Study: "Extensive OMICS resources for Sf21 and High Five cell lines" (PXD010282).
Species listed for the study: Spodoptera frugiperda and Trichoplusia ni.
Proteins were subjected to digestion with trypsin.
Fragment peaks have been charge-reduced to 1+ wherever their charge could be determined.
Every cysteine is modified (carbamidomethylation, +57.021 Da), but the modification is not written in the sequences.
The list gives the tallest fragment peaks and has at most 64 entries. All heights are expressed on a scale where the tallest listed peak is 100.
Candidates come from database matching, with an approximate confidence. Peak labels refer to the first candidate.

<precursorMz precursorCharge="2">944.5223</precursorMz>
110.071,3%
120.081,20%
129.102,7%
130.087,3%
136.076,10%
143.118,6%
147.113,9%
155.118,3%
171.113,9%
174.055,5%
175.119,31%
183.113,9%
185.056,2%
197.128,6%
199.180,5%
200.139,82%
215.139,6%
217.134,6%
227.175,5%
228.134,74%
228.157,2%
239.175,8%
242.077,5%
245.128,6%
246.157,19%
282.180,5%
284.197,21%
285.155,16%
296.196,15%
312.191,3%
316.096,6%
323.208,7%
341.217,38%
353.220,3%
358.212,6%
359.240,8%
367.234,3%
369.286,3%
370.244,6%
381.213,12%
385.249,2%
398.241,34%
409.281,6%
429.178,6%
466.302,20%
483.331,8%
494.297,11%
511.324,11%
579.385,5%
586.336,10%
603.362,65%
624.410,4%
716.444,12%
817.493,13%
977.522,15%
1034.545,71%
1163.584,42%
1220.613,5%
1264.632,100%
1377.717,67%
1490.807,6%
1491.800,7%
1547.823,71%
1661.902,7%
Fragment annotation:
1264.632 y11
200.139 a2
228.134 b2
1034.545 y9
1547.823 y14
1377.717 y12
603.362 y5
1163.584 y10
341.217 b3
398.241 b4
175.119 y1
284.197 int. LIG
120.081 imm F
246.157 y2
977.522 y8
817.493 y7
716.444 y6
381.213 b4-NH3
511.324 b5
494.297 b5-NH3
586.336 y5-NH3
171.113 int. IG
483.331 a5
359.240 y3
323.208 b3-H2O
1491.800 y13 isotope
370.244 a4
215.139 int. LT
245.128 int. PF
143.118 int. IG-CO
197.128 int. LT-H2O
1490.807 y13
358.212 int. LPF
217.134 int. PF-CO
227.175 int. LI
199.180 int. LI-CO
624.410 b6
312.191 int. TLP
Likeliest peptide: NLIGLLTEGCTLPFIAR
Conf.: 99%
PTMs: only the fixed ones
Formula: C85H142N22O24S
Calculated monoisotopic mass: 1887.0288 Da
Precursor mass error: +0.7 ppm